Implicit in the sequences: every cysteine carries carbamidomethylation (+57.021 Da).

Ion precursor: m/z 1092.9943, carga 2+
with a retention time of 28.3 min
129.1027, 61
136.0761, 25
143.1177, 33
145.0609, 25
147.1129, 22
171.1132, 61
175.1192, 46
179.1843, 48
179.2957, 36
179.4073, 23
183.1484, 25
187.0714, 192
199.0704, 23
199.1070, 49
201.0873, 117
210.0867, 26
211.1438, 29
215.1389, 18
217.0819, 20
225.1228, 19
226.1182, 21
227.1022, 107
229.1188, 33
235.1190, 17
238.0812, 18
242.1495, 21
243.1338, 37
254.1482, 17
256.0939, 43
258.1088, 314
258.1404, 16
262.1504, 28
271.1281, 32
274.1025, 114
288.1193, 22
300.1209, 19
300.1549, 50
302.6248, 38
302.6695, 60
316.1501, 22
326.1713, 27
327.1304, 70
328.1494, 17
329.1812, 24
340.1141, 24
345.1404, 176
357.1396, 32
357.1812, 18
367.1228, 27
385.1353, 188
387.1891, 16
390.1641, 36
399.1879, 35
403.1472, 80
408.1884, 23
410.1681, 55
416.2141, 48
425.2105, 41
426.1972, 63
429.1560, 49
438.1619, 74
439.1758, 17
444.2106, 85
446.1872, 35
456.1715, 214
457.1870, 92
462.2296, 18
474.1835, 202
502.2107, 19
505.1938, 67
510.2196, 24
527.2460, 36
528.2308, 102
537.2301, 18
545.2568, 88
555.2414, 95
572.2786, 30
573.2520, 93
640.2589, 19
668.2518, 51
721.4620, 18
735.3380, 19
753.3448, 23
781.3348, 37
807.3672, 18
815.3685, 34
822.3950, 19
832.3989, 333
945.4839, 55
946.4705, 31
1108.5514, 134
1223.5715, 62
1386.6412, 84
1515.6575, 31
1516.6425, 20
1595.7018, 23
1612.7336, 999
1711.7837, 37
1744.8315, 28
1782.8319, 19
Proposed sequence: ESGEAVPEYDYLPYFYSR 99%
Chemical formula: C102H137N21O33
Calculated monoisotopic mass: 2183.9688 Da
Bond coverage: 16 of 17
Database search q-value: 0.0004
From protein: monodehydroascorbate reductase (NADH) (LOC100825974, I1IT00)
Position in protein: 334-351
Measured neutral mass: 2183.974 Da
Peak identities: 136.0761: Y immonium; 143.1177: int. AV-CO; 145.0609: int. SG; 171.1132: int. AV; 175.1192: y(1); 183.1484: int. LP-CO; 187.0714: int. GE; 199.0704: b(2)-H2O; 199.1070: int. PE-CO; 201.0873: int. EA; 211.1438: int. LP; 217.0819: b(2); 227.1022: int. PE; 256.0939: b(3)-H2O; 258.1088: int. GEA; 262.1504: y(2); 274.1025: b(3); 300.1549: int. EAV; 326.1713: int. VPE; 345.1404: int. SGEA; 385.1353: b(4)-H2O; 390.1641: int. PEY; 403.1472: b(4); 408.1884: y(3)-NH3; 425.2105: y(3); 446.1872: a(5); 456.1715: b(5)-H2O; 474.1835: b(5); 505.1938: int. PEYD; 545.2568: a(6); 555.2414: b(6)-H2O; 572.2786: y(4); 573.2520: b(6); 668.2518: int. PEYDY; 735.3380: y(5); 781.3348: b(8)-H2O; 815.3685: y(6)-NH3; 832.3989: y(6); 945.4839: y(7); 1108.5514: y(8); 1223.5715: y(9); 1386.6412: y(10); 1515.6575: y(11); 1595.7018: b(14)-H2O; 1612.7336: y(12); 1711.7837: y(13); 1782.8319: y(14)

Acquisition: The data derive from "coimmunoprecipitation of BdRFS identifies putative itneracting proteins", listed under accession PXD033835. The sample was prepared from Brachypodium distachyon. Sample details: material: leaf; health: healthy; extract: co-immunoprecipitation eluate, in-gel trypsin digest. Protein digestion was performed with trypsin. MS instrument: Q Exactive HF | fragmentation: HCD.